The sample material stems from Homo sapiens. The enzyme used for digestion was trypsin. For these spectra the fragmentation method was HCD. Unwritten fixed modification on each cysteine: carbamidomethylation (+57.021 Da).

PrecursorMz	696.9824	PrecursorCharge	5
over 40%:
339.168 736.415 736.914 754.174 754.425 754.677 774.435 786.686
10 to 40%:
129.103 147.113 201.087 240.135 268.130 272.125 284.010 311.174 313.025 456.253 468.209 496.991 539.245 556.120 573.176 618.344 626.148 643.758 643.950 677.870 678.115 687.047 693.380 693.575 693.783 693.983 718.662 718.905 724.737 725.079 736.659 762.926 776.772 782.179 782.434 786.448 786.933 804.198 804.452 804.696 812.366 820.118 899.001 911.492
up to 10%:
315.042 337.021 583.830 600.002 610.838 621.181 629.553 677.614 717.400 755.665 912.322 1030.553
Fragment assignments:
mz,ion
129.103,y1-H2O
147.113,y1
240.135,a3
268.130,b3
272.125,AEA internal
311.174,a4
339.168,b4
456.253,y9++
468.209,b5
539.245,b6
583.830,y12++
618.344,y6
687.047,y20+++
693.380,precursor-H2O^5
693.575,precursor-NH3^5
724.737,y21+++
762.926,y15++
774.435,y8
776.772,y23+++
899.001,y18++
911.492,y9
Interpretation: (pyro)-QGVAEAAGKTKEGVLYVGSKTKEGVVHGVATVAEK (very likely, 90%)
Share of listed intensity explained: 31%
Bond coverage: 14 of 34
Residues the ladder does not order: Q1-V3, A7-E12, G13-V14, Y16-V17, G18-K20, T21-E23, G24-V26, G28-V29, A30-E34